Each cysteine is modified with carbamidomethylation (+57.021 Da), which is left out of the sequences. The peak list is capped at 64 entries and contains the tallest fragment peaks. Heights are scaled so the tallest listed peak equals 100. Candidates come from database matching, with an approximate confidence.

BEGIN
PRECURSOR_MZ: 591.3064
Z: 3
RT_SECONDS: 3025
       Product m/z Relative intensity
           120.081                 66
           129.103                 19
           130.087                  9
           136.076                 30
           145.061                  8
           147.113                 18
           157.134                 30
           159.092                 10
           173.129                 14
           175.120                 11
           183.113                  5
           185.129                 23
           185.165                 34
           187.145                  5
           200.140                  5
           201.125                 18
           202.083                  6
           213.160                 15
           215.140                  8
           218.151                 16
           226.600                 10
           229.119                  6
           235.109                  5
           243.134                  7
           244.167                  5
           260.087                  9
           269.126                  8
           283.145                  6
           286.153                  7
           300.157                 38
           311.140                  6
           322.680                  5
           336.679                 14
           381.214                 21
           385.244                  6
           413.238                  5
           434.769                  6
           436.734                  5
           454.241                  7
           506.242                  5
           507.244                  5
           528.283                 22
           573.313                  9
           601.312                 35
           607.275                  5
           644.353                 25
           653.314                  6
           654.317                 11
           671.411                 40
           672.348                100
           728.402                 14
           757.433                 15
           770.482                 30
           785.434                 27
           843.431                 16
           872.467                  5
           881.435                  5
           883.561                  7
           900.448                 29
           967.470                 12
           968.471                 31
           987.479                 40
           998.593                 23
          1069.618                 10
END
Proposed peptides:
1. ERPAFALSGDSLFYAK, probability 0.99
Calculated mass: 1770.8941 Da | Intensity explained: 58% | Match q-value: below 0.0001 | Measured neutral mass: 1770.897 Da | Stretches of unproven order: E1-R2, P3-A4, S11-L12
Fragment matches:
mz,ion
672.348,b6
120.081,imm F
987.479,y9
601.312,b5
136.076,imm Y
900.448,y8
785.434,b7
644.353,a6
528.283,y4
381.214,y3
129.103,y1-18
147.113,y1
201.125,y2-17
218.151,y2
843.431,y7
757.433,a7
336.679,b6^2+
728.402,y6
260.087,SGD internal
130.087,y1-17
573.313,a5
145.061,SG internal
269.126,b2-17
454.241,b4
286.153,b2
311.140,FY internal
283.145,FY-28 internal
200.140,y2-18
436.734,b8^2+
872.467,b8
235.109,YA internal
Another precursor seems to contribute: LADLVGVTLGPK, 2+, precursor 591.86. Ions: b2 185.129, y2 244.167, b3 300.157, b4 413.238, y7 671.411, y8 770.482, y9 883.561, y10 998.593

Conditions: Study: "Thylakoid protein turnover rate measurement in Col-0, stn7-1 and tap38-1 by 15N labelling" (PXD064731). The sample under study is from Arabidopsis thaliana. Sample conditions: strain: Col-0; genotype: wild type; treatment: 15N metabolic labelling. Proteolytic enzyme: trypsin. The fragmentation method was HCD, and the measurements were made on Orbitrap Exploris 240.